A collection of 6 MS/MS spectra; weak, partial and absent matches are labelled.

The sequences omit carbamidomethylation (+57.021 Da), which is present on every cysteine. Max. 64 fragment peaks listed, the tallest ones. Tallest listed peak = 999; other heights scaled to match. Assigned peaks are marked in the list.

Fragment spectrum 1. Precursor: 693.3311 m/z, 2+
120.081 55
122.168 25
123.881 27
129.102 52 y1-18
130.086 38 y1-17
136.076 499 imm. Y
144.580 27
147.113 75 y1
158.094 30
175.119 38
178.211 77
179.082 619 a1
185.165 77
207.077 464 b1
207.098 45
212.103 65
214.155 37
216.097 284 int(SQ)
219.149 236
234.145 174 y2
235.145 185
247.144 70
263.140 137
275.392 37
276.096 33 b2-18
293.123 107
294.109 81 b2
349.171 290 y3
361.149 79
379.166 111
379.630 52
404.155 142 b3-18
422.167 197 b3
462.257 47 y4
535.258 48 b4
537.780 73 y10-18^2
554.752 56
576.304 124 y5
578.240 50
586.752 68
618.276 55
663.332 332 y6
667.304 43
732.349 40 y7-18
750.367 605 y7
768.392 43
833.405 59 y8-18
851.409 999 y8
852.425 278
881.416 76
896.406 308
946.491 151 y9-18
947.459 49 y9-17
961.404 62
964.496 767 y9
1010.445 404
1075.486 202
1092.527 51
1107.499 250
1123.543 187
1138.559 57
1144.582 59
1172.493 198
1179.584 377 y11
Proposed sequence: (+43.01)-YSQLTSSNLDSK
P(correct): 0.90
Lower-ranked matches: none found
Residues whose order the peaks leave open: none

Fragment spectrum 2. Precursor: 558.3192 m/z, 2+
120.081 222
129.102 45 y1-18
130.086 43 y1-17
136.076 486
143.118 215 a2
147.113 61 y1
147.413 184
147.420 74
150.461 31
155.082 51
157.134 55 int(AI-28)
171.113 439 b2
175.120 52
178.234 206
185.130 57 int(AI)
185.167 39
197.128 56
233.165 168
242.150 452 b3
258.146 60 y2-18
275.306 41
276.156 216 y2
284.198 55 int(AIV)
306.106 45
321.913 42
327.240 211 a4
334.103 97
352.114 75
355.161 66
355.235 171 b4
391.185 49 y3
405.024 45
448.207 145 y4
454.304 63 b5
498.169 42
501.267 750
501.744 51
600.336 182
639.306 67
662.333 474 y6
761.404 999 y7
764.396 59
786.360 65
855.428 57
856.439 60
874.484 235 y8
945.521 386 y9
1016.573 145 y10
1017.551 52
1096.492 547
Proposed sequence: VAAIVITGN(+0.98)EK
P(correct): 0.99
Lower-ranked matches: none found
From protein: Probable enoyl-CoA hydratase, mitochondrial (LOC113492184, A0A7E5VAL7)
Location: 86-96
Residues whose order the peaks leave open: I6-T7

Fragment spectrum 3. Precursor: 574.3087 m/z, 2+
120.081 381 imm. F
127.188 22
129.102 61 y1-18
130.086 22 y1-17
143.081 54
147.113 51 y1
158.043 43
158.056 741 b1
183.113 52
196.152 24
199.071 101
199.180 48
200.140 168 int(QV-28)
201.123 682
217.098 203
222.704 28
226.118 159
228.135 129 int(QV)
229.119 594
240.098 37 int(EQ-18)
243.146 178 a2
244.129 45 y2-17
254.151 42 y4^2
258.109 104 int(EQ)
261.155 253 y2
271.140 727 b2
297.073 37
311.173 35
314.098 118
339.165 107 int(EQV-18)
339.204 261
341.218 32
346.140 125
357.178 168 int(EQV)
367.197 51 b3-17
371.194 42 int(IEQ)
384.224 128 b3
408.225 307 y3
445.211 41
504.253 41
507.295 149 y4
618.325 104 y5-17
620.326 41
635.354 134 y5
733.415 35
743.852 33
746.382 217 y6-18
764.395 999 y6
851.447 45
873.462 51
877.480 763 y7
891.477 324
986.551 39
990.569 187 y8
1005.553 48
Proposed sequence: (+43.01)-NLIEQVFNK
P(correct): 0.90
Lower-ranked matches: none found
Residues whose order the peaks leave open: none

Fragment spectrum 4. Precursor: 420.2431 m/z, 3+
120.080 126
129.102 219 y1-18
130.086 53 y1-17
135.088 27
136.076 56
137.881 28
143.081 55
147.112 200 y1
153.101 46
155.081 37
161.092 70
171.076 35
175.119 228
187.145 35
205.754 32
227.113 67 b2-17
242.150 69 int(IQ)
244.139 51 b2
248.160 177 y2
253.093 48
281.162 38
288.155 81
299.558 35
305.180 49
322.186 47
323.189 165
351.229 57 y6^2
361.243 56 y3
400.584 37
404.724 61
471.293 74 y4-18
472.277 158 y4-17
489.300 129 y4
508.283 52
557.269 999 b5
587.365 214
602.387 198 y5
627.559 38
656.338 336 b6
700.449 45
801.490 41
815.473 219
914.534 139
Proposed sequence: SRPTDVIQLTK isolated at M+1
P(correct): 0.99
Lower-ranked matches: none found
From protein: Uncharacterized protein LOC113494126 isoform X1 (LOC113494126, A0A7E5VIJ3)
Location: 2687-2697
Residues whose order the peaks leave open: S1-R2, P3-D5

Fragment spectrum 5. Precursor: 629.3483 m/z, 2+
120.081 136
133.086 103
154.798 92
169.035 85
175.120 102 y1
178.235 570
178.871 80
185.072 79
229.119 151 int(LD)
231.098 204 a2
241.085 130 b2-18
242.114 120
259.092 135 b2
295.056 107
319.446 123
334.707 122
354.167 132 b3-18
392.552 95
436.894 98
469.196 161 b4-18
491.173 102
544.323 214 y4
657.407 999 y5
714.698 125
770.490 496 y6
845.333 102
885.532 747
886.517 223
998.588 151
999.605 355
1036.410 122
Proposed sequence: EELDLLQQLR isolated at M+1
P(correct): 0.99
Lower-ranked matches: none found
Residues whose order the peaks leave open: L3-D4, Q7-L9

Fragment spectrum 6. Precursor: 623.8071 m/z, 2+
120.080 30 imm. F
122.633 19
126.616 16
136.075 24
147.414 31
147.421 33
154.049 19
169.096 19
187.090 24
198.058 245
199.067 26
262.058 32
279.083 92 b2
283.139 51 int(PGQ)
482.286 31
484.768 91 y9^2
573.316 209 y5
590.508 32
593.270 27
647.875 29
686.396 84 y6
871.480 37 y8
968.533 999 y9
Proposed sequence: MM(+15.99)PGQLPGFPR
P(correct): 0.55
Lower-ranked matches: M(+15.99)MPGQLPGFPR [0.30]; none of these [0.15]
From protein: Uncharacterized protein LOC113501910 isoform X1 (LOC113501910, A0A7E5WED3)
Location: 395-405

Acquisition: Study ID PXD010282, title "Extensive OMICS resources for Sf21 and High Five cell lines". The study covers Spodoptera frugiperda and Trichoplusia ni. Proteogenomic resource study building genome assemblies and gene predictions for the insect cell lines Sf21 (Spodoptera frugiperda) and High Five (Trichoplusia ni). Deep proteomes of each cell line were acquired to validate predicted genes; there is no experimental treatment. Digestion: trypsin. Fragment peaks have been charge-reduced to 1+ wherever their charge could be determined.